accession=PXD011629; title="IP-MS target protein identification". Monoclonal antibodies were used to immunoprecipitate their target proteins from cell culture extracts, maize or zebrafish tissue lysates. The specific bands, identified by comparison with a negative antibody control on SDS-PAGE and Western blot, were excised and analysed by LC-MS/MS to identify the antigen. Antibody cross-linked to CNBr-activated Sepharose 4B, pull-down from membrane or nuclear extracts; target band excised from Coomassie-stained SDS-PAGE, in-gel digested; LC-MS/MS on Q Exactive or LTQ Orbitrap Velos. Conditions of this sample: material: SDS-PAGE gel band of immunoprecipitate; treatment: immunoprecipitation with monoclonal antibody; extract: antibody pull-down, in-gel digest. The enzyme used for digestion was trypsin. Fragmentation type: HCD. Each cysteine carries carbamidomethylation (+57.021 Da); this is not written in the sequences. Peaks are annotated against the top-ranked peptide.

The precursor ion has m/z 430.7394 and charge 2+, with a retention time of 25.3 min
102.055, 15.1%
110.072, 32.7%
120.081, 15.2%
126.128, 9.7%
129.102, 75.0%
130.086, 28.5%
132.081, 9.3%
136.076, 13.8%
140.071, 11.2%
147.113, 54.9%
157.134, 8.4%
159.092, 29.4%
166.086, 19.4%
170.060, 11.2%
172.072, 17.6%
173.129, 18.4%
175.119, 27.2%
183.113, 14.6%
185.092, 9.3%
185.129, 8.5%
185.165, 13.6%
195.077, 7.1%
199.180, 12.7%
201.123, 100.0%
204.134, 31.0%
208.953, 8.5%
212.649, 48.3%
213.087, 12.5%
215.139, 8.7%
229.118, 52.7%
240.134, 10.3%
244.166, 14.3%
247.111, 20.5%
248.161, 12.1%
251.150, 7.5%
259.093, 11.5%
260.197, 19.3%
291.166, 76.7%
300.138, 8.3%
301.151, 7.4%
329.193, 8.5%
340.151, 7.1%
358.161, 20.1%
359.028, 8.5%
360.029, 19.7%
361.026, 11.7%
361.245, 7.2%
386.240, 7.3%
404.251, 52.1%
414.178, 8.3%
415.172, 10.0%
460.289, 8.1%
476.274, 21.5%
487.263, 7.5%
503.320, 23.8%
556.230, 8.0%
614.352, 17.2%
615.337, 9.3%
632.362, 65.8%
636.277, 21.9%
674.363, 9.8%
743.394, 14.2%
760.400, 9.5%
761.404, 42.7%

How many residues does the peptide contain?
8 residues.

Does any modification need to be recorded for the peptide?
No modification to report.

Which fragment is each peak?
147.113 is y1, 204.134 is y2, 291.166 is y3, 404.251 is y4, 503.320 is y5, 632.362 is y6, 761.404 is y7, 229.118 is b2, 358.161 is b3, 129.102 is y1-H2O, 130.086 is y1-NH3, 386.240 is y4-H2O, 614.352 is y6-H2O, 615.337 is y6-NH3, 743.394 is y7-H2O, 340.151 is b3-H2O, 201.123 is a2, 259.093 is int. EE, 102.055 is imm. E

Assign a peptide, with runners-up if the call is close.
VEEVLSGK
Probability correct: 99%
Other possibilities: none

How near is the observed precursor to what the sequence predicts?
From the calculated m/z, 430.7398, an error of -1.0 ppm follows.

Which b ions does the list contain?
b2 and b3.

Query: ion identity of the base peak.
m/z 201.123: a2, the first 2 residues (VE), charge 1+, minus CO.